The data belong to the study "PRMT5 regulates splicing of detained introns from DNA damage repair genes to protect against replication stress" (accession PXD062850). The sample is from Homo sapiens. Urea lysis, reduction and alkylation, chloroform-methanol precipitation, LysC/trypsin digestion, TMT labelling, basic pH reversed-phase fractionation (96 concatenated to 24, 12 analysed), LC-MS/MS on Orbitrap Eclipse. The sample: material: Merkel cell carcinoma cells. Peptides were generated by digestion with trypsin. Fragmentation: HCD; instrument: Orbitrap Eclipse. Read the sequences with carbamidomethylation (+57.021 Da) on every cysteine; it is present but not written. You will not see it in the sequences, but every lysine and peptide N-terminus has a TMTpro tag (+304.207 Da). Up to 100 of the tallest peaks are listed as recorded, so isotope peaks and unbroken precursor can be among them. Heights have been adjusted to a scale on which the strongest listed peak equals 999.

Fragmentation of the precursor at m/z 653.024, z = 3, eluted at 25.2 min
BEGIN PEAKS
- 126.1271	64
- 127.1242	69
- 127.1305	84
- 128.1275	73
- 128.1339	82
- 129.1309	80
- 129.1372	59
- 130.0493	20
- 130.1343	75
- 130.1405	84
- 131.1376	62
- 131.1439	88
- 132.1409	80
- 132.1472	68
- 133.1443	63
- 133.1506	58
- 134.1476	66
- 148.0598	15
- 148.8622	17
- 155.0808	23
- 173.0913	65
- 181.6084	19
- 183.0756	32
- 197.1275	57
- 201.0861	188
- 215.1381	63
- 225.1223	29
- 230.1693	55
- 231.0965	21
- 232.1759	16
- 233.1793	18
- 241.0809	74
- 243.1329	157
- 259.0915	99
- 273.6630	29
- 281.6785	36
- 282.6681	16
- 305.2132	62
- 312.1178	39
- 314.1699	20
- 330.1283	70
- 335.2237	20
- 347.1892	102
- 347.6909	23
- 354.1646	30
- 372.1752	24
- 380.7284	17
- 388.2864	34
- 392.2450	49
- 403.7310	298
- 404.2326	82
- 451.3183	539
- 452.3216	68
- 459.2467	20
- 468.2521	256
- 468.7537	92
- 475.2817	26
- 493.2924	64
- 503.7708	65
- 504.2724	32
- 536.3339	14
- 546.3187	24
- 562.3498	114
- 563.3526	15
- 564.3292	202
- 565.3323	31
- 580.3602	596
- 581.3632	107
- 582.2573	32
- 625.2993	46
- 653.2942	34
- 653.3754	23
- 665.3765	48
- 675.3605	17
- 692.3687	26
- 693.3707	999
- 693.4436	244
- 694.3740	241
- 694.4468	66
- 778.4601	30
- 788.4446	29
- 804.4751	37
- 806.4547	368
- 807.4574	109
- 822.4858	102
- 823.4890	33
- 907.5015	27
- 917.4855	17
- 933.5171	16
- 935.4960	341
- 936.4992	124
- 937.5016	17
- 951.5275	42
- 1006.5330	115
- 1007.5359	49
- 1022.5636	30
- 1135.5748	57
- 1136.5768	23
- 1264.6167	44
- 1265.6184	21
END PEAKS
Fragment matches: {"451.3183": "y1", "580.3602": "y2", "693.4436": "y3", "822.4858": "y4", "951.5275": "y5", "1022.5636": "y6", "392.2450": "b1", "493.2924": "b2", "564.3292": "b3", "693.3707": "b4", "806.4547": "b5", "935.4960": "b6", "1006.5330": "b7", "1135.5748": "b8", "1264.6167": "b9", "562.3498": "y2-H2O", "281.6785": "y2-H2O 2+", "804.4751": "y4-H2O", "933.5171": "y5-H2O", "475.2817": "b2-H2O", "546.3187": "b3-H2O", "675.3605": "b4-H2O", "788.4446": "b5-H2O", "917.4855": "b6-H2O", "536.3339": "a3", "665.3765": "a4", "778.4601": "a5", "907.5015": "a6", "155.0808": "internal-TA-H2O", "173.0913": "internal-TA", "183.0756": "internal-AE-H2O", "201.0861": "internal-AE", "215.1381": "internal-EL-CO", "225.1223": "internal-EL-H2O", "231.0965": "internal-EE-CO", "241.0809": "internal-EE-H2O", "243.1329": "internal-EL", "259.0915": "internal-EE", "312.1178": "internal-EAE-H2O", "314.1699": "internal-AEL", "330.1283": "internal-EAE", "354.1646": "internal-ELE-H2O", "372.1752": "internal-ELE", "305.2132": "tag ion", "126.1271": "tag reporter", "127.1242": "tag reporter", "127.1305": "tag reporter", "128.1275": "tag reporter", "128.1339": "tag reporter", "129.1309": "tag reporter", "129.1372": "tag reporter", "130.1343": "tag reporter", "130.1405": "tag reporter", "131.1376": "tag reporter", "131.1439": "tag reporter", "132.1409": "tag reporter", "132.1472": "tag reporter", "133.1443": "tag reporter", "133.1506": "tag reporter", "134.1476": "tag reporter", "452.3216": "y1 isotope", "563.3526": "y2-H2O isotope", "565.3323": "b3 isotope", "581.3632": "y2 isotope", "694.3740": "b4 isotope", "694.4468": "y3 isotope", "807.4574": "b5 isotope", "823.4890": "y4 isotope", "936.4992": "b6 isotope", "937.5016": "b6 2nd isotope", "1007.5359": "b7 isotope", "1136.5768": "b8 isotope", "1265.6184": "b9 isotope"}
Matches: {"STAELEAEELEK": "99%"}
Molecular formula: C72[13C]14H143N15[15N]4O31; Calculated mass: 1956.0548 Da; Protein match: Targeting protein for Xklp2 (TPX2, Q9ULW0); Position in protein: 385-396; Neutral mass: 1956.050 Da